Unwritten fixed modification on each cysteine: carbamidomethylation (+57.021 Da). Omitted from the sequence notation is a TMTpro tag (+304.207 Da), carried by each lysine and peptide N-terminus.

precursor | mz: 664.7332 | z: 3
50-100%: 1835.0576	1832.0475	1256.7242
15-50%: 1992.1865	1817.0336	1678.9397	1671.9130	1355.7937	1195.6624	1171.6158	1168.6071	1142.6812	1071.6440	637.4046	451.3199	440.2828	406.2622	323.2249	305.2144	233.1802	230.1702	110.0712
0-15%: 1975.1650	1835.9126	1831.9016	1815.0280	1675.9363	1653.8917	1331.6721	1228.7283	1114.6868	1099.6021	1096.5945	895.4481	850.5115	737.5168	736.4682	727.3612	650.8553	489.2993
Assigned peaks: 451.3199 y1, 637.4046 y2, 736.4682 y3, 850.5115 y4, 737.5168 b1, 1071.6440 b4, 1142.6812 b5, 1256.7242 b6, 1355.7937 b7, 1114.6868 a5, 1228.7283 a6, 1992.1865 parent, 305.2144 whole tag
Proposed sequence: KYGNANVWK
Certainty: high, 99%
Modifications: only the fixed ones | Calculated mass: 1991.1774 Da | Matched intensity: 36% | Cleavages seen: 6 of 8 | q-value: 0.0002 | Residues whose order the peaks leave open: Y2-N4

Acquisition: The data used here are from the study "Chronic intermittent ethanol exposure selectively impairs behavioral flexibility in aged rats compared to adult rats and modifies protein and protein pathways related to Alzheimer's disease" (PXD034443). The sample material stems from Rattus norvegicus. Recorded for this sample: material: hippocampus; time: aged (70 weeks old at start); tmt mix: ethanol gavage and water gavage rats; fraction: 22. The protease here was trypsin. The mass spectrometer used for acquisition was Q Exactive HF.